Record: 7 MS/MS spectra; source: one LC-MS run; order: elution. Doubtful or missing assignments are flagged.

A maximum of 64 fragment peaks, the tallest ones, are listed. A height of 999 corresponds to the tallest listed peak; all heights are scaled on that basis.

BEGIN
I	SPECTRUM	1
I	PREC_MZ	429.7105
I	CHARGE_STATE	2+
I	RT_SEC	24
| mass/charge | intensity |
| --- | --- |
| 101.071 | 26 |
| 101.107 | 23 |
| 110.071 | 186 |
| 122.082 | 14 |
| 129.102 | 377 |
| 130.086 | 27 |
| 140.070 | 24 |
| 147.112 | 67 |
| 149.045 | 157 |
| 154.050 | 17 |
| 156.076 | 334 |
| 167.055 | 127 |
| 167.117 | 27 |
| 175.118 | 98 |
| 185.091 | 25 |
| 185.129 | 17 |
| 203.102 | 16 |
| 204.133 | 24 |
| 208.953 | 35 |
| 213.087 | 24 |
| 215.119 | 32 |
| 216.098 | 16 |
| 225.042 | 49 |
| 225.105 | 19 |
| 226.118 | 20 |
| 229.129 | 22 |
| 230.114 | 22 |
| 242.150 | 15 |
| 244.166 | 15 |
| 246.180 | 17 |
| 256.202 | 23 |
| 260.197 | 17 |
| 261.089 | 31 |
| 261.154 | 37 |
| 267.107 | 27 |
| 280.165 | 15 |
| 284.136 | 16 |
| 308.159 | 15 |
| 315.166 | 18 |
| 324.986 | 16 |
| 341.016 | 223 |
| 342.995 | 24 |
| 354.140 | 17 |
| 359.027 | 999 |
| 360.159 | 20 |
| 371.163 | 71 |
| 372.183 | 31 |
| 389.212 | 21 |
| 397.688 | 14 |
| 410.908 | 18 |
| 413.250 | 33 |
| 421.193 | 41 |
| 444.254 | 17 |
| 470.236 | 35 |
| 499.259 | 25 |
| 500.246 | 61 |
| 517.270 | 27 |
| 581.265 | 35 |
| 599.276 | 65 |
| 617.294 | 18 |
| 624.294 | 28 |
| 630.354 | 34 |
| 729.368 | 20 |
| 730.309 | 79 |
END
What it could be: none found

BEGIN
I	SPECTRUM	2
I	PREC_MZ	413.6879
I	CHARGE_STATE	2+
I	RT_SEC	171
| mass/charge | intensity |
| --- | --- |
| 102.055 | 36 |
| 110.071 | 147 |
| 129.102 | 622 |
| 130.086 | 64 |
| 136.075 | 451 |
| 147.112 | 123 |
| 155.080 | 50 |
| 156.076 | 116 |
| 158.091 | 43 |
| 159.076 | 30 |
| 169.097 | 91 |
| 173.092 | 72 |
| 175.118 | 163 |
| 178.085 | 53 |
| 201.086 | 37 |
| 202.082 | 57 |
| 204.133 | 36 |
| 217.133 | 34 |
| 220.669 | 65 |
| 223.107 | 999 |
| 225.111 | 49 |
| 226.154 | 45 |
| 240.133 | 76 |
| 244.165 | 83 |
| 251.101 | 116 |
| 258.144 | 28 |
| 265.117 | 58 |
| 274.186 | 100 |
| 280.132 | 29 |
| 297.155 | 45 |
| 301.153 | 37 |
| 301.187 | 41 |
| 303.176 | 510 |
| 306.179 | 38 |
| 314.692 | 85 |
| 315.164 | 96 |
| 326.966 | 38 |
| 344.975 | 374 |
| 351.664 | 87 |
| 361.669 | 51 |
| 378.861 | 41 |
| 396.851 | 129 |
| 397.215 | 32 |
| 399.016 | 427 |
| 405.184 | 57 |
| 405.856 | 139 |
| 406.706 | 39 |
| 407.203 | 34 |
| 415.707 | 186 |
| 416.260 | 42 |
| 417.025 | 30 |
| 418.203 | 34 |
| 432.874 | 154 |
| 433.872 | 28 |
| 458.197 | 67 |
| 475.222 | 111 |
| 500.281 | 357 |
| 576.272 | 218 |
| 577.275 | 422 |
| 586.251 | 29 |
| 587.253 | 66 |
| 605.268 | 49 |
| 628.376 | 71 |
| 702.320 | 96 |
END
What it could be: none found

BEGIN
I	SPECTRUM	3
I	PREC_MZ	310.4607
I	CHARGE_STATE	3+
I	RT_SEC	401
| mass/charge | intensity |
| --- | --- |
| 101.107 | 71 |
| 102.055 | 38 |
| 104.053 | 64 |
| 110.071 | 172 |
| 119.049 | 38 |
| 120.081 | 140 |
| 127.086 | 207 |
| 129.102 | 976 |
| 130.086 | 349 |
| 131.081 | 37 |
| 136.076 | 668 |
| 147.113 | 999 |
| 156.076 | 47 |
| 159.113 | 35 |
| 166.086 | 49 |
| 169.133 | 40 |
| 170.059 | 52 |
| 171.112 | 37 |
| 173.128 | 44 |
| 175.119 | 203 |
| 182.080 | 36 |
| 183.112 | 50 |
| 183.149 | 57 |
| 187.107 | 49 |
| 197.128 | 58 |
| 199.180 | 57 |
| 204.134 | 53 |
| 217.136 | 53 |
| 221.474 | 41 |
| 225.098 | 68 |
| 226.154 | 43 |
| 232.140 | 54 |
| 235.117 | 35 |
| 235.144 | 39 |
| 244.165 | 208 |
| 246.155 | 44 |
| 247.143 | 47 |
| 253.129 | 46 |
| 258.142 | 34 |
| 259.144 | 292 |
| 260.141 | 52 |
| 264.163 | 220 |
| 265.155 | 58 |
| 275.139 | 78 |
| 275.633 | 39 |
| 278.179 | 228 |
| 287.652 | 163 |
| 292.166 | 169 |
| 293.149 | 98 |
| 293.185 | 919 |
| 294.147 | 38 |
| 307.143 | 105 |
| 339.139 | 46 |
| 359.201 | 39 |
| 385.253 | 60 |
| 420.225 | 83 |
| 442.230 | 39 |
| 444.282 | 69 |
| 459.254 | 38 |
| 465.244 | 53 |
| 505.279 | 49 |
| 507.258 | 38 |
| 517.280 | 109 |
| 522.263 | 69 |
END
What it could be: unassigned

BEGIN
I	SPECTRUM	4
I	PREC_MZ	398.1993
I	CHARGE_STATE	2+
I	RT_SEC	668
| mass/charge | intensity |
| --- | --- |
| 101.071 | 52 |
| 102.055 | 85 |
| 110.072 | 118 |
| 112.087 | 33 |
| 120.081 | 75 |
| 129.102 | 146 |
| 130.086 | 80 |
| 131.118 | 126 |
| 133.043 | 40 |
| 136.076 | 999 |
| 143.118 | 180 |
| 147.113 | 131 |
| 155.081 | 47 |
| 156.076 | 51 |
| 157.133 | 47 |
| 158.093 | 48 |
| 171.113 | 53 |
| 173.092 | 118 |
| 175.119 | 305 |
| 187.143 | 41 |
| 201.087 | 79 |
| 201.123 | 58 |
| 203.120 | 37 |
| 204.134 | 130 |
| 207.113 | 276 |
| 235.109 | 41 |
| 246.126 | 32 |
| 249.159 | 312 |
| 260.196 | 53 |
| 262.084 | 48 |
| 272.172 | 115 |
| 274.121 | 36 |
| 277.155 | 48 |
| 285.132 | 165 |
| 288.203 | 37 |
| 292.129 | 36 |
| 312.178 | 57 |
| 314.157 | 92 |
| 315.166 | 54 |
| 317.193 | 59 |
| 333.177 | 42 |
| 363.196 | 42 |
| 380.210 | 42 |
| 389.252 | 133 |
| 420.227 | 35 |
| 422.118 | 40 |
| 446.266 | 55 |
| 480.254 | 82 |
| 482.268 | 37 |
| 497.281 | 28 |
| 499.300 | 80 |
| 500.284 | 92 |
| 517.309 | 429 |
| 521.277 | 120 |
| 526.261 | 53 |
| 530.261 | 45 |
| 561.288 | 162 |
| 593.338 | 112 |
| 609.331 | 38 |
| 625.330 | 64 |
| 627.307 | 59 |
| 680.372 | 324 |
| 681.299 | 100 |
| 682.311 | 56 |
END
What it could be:
- AYDLEGK (high, 90%)
Matched peaks: immonium Y at 136.076; a2 at 207.113; y5 at 561.288; y1-H2O at 129.102; y1 at 147.113; y2 at 204.134; immonium E at 102.055; y1-NH3 at 130.086; y4 at 446.266; y3-H2O at 315.166; y3 at 333.177; b2 at 235.109

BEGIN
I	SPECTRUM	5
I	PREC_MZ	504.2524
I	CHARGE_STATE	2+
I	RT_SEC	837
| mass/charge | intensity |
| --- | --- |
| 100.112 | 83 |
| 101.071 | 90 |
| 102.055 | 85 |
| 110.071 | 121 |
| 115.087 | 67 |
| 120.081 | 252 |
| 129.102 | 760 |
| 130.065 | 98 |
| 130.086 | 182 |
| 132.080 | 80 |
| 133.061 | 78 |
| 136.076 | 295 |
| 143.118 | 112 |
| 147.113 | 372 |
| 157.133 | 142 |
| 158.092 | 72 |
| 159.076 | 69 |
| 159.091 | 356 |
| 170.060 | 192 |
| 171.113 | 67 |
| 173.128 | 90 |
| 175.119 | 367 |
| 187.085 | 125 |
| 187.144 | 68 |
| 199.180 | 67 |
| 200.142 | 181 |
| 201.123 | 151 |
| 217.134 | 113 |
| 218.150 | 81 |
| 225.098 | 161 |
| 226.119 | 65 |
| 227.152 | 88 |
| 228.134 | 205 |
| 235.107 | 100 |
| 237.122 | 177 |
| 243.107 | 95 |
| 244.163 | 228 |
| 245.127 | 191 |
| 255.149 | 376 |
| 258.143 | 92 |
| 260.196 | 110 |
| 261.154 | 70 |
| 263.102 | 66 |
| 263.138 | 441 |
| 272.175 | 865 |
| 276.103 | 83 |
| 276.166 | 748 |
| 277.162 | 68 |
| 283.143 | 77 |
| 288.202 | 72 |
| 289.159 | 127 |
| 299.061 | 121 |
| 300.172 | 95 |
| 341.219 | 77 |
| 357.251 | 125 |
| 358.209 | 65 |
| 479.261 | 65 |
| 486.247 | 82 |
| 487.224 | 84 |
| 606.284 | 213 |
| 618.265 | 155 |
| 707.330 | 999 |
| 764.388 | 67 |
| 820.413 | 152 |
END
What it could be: unidentified

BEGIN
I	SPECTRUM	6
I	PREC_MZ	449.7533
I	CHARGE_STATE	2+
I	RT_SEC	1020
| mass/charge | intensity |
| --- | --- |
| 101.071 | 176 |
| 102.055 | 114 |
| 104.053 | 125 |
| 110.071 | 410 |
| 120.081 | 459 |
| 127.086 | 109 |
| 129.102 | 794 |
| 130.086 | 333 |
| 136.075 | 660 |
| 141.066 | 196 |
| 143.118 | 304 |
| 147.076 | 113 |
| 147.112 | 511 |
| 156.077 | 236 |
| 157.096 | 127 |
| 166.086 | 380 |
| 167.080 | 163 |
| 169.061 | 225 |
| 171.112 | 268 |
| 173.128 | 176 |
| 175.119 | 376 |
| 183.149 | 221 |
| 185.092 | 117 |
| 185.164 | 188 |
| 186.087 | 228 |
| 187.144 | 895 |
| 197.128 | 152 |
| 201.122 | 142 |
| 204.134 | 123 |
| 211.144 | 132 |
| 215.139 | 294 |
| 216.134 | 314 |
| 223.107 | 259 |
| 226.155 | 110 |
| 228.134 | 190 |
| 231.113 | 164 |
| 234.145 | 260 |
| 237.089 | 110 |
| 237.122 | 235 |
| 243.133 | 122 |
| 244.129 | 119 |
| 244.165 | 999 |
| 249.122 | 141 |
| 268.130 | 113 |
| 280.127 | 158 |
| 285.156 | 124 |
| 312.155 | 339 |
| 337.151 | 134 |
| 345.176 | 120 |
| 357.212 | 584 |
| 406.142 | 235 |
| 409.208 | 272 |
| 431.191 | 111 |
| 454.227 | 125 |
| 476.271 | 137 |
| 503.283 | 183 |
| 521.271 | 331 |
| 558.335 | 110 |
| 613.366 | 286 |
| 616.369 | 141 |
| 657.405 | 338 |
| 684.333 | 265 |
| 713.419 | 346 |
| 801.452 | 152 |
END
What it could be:
- ANPIENIK (moderate, 70%)
Matched peaks: y1-H2O at 129.102; y6++ at 357.212; y1 at 147.112; y6 at 713.419; y1-NH3 at 130.086; b2 at 186.087; b2-NH3 at 169.061; y4 at 503.283; y5 at 616.369; immonium E at 102.055

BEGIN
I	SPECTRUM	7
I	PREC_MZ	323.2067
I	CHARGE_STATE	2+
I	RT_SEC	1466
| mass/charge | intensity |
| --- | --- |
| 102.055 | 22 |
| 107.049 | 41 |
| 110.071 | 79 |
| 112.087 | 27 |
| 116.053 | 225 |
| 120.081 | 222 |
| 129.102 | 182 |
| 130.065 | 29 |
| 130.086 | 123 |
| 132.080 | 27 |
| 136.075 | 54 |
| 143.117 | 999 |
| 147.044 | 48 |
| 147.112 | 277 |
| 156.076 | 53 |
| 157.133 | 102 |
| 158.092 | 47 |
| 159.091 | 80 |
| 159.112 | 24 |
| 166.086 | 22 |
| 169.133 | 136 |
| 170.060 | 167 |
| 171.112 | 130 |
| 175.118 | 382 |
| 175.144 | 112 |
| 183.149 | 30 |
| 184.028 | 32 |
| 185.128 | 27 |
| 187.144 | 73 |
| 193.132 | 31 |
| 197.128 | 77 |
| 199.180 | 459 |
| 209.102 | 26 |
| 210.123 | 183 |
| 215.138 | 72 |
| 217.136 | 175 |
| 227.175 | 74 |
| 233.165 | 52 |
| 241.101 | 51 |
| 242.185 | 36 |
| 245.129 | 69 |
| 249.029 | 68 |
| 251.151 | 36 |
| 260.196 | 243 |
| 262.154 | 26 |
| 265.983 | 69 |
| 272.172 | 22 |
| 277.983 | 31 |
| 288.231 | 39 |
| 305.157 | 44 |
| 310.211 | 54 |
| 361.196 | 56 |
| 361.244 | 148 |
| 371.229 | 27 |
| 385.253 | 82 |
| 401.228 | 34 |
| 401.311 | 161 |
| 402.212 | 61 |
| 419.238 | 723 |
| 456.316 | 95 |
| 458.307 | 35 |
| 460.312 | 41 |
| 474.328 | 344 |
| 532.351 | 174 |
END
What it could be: not identified

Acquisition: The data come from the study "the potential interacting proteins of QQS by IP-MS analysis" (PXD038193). Organism of origin: Arabidopsis thaliana. Conditions of this sample: material: anthers; time: flower stage 12-15; genotype: QQS overexpression (35S:QQS-GFP); extract: anti-GFP immunoprecipitation. Digestion enzyme: trypsin. Peptides were fragmented with HCD and the spectra were recorded on LTQ.